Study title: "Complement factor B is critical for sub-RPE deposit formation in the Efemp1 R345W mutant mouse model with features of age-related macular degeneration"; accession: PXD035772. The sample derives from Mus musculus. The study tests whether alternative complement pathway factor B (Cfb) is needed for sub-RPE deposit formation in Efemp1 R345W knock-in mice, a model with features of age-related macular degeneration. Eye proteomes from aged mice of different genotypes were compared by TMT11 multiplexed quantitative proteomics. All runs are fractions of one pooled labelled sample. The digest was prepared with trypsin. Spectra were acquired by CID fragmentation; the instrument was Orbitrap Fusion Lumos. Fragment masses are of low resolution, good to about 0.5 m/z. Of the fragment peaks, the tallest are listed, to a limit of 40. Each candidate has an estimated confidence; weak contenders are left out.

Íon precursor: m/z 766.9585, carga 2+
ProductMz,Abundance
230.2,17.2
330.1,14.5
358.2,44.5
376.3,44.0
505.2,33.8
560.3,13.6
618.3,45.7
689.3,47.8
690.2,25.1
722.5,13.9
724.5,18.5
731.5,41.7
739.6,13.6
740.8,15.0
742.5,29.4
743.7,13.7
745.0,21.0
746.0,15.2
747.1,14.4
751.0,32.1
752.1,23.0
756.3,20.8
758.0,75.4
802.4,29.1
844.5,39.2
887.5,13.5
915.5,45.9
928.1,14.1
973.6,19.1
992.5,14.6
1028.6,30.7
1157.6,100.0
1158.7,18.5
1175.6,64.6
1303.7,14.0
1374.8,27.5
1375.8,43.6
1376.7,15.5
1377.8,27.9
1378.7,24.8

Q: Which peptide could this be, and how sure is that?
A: [TMT6plex]-QW[Oxidation]ELLLEK[TMT6plex] (90%)

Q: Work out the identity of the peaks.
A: b(7) (1157.6), prec-18(2+) (758.0), y(7) (1175.6), b(3) (689.3), b(5) (915.5), y(3) (618.3), b(1) (358.2), y(1) (376.3), y(4) (731.5), y(5) (844.5), y(2) (505.2), b(6) (1028.6), b(4) (802.4), b(3) M+1 (690.2), y(6) (973.6), a(1) (330.1), b(2) (560.3), a(5) (887.5)

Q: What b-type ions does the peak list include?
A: b1, b2, b3, b4, b5, b6 and b7.

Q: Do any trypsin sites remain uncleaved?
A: It has none.

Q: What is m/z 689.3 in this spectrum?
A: The annotation at m/z 689.3 is b(3), which stands for the first 3 residues (QWE), charge 1+.

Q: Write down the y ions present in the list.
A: y1, y2, y3, y4, y5, y6 and y7.